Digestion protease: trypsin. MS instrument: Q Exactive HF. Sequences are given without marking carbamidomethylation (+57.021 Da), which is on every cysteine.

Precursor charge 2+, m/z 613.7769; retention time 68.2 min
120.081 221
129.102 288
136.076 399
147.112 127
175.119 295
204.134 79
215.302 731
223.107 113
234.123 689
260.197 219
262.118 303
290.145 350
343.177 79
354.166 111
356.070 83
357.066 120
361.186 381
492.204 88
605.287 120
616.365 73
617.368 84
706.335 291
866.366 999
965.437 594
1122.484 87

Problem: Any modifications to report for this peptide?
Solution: None to report.

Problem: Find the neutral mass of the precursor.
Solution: 1225.539 Da, the result of (m/z minus 1.00728) times 2.

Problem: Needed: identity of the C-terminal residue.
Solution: Arginine, i.e. R.

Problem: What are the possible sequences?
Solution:
* NFVCTISDDR (firm)

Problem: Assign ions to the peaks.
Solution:
y1 175.119
y2 290.145
y4 492.204
y5 605.287
y6 706.335
y7 866.366
y8 965.437
b2 262.118
b3 361.186
b3-H2O 343.177
a2 234.123
immonium F 120.081